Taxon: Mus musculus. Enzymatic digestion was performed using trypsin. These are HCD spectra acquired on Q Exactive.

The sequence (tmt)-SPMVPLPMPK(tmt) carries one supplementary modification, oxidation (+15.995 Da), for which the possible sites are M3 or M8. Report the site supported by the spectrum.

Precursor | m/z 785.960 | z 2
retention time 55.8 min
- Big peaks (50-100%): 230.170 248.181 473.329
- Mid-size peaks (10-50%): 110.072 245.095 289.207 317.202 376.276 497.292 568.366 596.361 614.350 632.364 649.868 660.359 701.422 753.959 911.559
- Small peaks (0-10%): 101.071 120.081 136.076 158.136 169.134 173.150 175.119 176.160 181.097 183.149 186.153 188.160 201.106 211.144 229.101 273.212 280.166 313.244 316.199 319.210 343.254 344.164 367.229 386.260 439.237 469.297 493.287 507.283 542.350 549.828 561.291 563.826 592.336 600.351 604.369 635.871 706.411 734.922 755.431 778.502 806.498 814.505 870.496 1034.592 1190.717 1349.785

A modification at M3 accounts for b4 at 660.359, y4 at 701.422 and y6 at 911.559, whereas one at M8 does not. M3 is the modified position, so the peptide reads (tmt)-SPM(ox)VPLPMPK(tmt).

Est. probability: 0.99
Ions assigned: intact tag 230.17, a1 289.21, b1 317.20, int PM(ox)V 344.16, y1 376.28, a2 386.26, int PLPM 439.24, y2 473.33, b3-CH4SO 497.29, b3 561.29, b4-CH4SO 596.36, y3 604.37, a4 632.36, b4 660.36, y4 701.42, precursor-CH4SO++ 753.96, b6-CH4SO 806.50, y5 814.51, b6 870.50, y6 911.56, b8-CH4SO 1034.59, y9-CH4SO 1190.72